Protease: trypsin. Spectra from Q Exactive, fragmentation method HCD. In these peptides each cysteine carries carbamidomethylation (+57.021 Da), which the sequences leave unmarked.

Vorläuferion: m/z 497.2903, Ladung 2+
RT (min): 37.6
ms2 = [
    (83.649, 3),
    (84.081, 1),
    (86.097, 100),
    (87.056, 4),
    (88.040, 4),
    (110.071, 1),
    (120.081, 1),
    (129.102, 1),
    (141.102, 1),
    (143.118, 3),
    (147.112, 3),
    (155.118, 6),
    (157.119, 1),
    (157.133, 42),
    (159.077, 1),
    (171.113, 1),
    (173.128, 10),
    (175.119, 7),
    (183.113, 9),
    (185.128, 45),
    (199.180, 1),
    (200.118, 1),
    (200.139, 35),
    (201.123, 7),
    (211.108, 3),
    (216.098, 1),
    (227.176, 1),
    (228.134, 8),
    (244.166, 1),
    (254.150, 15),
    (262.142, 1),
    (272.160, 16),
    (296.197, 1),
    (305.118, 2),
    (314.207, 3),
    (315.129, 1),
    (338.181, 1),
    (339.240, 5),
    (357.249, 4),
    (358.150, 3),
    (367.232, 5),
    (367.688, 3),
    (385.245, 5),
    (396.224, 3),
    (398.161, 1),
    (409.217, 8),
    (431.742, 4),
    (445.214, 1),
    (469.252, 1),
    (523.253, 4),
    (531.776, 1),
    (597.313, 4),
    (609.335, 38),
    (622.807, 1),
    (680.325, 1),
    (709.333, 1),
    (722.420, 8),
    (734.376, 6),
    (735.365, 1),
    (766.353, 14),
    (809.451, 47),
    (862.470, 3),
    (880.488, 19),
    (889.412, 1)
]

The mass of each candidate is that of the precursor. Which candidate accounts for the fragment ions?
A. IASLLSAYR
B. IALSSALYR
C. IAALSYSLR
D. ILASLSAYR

A, which is IASLLSAYR. Matched b and y fragment ions: 10 for A, 7 for B, 4 for C and 7 for D.

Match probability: 99%
Ion assignments: L/I immonium = 86.097, a2 = 157.133, int(AS) = 159.077, int(SL-CO) = 173.128, y1 = 175.119, int(SL-H2O) = 183.113, b2 = 185.128, int(LL-CO) = 199.180, int(SL) = 201.123, int(LL) = 227.176, a3 = 244.166, b3-H2O = 254.150, b3 = 272.160, int(SLL-H2O) = 296.197, int(SLL) = 314.207, y2 = 338.181, a4 = 357.249, b4-H2O = 367.232, b4 = 385.245, y7-H2O 2+ = 396.224, y3 = 409.217, y8-H2O 2+ = 431.742, y5 = 609.335, y6 = 722.420, y7 = 809.451, y8-H2O = 862.470, y8 = 880.488